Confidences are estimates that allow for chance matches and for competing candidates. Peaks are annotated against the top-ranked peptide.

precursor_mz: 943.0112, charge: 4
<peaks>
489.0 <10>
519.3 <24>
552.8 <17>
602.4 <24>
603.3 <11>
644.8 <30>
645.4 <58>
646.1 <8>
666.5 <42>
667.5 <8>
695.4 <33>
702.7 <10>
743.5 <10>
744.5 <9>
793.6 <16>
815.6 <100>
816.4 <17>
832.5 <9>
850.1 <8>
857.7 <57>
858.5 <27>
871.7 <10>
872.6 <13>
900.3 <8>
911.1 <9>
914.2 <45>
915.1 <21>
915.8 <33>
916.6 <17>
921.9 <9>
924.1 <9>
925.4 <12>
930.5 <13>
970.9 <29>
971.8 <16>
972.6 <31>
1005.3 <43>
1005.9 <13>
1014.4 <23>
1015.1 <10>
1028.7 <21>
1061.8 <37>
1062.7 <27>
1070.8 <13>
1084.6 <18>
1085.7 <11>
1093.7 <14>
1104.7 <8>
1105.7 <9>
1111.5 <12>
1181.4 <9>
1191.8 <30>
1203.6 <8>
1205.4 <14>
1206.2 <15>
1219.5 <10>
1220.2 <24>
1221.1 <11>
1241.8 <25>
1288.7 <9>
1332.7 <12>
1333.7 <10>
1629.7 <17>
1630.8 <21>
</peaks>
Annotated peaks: 519.3 is y4, 1288.7 is y9, 644.8 is y9++, 1629.7 is y12, 815.6 is y12++, 915.8 is y14++, 1028.7 is y16++, 489.0 is b4++, 1104.7 is b5, 552.8 is b5++, 1203.6 is b6, 602.4 is b6++, 666.5 is b7++, 695.4 is b8++, 743.5 is b9++, 857.7 is b11++, 914.2 is b12++, 970.9 is b13++, 1014.4 is b14++, 1070.8 is b15++, 850.1 is y21-H2O+++, 1005.3 is b14-H2O++, 1061.8 is b15-H2O++, 1630.8 is y12 13C
Proposed sequence: [TMT6plex]-MK[TMT6plex]EEQVQGPVELLSIPEDAPEK[TMT6plex]DWASR - 0.99
Modifications: a TMT 6/10/11-plex tag on the N-terminus, a TMT 6/10/11-plex tag on K2 and a TMT 6/10/11-plex tag on K22
Elemental formula: C158[13C]12H273N38[15N]3O52S
Calculated monoisotopic mass: 3768.0013 Da
Precursor mass error: +3.8 ppm
Share of listed intensity explained: 52%
Bonds covered: 13 of 26
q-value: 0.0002
Residues the ladder does not order: M1-E4, V10-E11, P16-D18, A19-D23, W24-R27

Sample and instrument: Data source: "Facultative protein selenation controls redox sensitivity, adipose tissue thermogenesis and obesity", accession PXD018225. Origin (species): Mus musculus. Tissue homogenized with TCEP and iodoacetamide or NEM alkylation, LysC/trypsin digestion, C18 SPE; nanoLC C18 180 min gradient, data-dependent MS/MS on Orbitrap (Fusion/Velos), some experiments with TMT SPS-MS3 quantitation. Proteins were cut into peptides with trypsin. The instrument was LTQ Orbitrap Velos, and the fragmentation method was CID. MS2 resolution: low (0.5 m/z tolerance).